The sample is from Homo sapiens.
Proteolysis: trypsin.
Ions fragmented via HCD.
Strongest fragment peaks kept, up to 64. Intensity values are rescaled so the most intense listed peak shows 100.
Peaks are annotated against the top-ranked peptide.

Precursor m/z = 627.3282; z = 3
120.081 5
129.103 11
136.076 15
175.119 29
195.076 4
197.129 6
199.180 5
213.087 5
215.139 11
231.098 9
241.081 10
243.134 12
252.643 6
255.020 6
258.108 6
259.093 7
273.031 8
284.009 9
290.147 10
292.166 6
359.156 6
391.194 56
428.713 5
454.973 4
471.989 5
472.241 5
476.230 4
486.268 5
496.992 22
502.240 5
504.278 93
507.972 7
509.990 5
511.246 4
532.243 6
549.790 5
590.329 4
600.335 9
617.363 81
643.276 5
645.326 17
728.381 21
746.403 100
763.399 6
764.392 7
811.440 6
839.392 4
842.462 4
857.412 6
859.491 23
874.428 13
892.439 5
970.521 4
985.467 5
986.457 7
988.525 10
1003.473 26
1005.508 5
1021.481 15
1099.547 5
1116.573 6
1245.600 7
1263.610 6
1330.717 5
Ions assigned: 136.076 immonium Y; 175.119 y1; 197.129 int LT-H2O; 215.139 int LT; 231.098 a2; 241.081 b2-H2O; 243.134 int EL; 252.643 y4++; 258.108 int QE; 259.093 b2; 290.147 y2; 292.166 int YK; 359.156 int TQE; 391.194 y3; 472.241 int LTQE; 486.268 y4-H2O; 502.240 b8-H2O++; 504.278 y4; 511.246 b8++; 532.243 b4-H2O; 549.790 y9-H2O++; 600.335 y5-NH3; 617.363 y5; 645.326 b5-H2O; 746.403 y6; 764.392 b6; 811.440 y13++; 842.462 y7-NH3; 859.491 y7; 874.428 b7-H2O; 892.439 b7; 970.521 y8-H2O; 988.525 y8; 1003.473 b8-H2O; 1021.481 b8; 1245.600 b10-H2O; 1263.610 b10; 1330.717 y11
Sequence: EEYKLTQELEILTDR
Reliability: 99%
Runners-up: none close
Formula: C82H134N20O30; Matched intensity: 78%; From protein: Guanylate cyclase soluble subunit beta-1 (GUCY1B1, Q02153); Measured neutral mass: 1878.963 Da; Residues whose order the peaks leave open: Y3-K4, L5-T6